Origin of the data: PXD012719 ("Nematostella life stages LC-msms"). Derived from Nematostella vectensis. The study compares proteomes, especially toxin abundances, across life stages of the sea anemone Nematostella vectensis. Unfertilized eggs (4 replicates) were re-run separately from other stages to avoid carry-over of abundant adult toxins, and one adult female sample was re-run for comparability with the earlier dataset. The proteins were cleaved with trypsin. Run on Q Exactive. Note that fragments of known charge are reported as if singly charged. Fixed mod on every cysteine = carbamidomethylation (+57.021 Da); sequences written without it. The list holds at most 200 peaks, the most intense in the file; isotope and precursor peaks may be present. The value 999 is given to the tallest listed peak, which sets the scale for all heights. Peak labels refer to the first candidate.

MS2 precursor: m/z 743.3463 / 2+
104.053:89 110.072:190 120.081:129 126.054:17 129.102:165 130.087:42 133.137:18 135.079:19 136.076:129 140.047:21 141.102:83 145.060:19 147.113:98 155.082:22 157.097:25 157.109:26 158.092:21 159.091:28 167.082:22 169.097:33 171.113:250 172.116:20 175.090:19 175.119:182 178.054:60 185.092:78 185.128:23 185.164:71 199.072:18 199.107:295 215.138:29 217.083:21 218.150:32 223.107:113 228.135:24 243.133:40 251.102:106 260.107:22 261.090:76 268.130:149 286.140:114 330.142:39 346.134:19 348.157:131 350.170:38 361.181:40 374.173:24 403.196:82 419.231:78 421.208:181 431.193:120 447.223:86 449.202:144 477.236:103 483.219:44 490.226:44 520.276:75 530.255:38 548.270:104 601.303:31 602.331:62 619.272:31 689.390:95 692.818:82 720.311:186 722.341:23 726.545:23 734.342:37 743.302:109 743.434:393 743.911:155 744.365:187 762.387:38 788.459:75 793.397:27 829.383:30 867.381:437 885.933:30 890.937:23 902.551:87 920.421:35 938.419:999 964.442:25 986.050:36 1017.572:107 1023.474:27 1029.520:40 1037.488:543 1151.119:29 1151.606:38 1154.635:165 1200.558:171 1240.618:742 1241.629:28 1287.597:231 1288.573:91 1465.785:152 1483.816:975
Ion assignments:
imm. F 120.08
imm. Y 136.08
internal PS-CO 157.10
y1-H2O 157.11
y1-NH3 158.09
internal PS-H2O 167.08
a2 171.11
a2 isotope 172.12
y1 175.12
internal PS 185.09
b2 199.11
internal SY-CO 223.11
internal SY 251.10
b3-H2O 268.13
b3 286.14
internal PSY-H2O 330.14
internal PSY 348.16
internal SYV 350.17
y3 361.18
internal VAFT 419.23
a4 421.21
b4-H2O 431.19
internal PSYV 447.22
b4 449.20
y4 490.23
a5 520.28
b5-H2O 530.26
b5 548.27
b6-H2O 601.30
y5 619.27
y12^2+ 692.82
y6 720.31
precursor-H2O^2+ 734.34
y7 867.38
y8-H2O 920.42
y8 938.42
y9 1037.49
y10 1200.56
y11 1287.60
Match: TPSYVAFTEEGER
Match probability: 0.99
Calculated mass: 1484.6783 Da; Precursor mass error: -0.2 ppm; Backbone bonds with an ion: 11 of 12; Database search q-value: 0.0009; Neutral mass: 1484.678 Da; Cleavage: one end was not made by the enzyme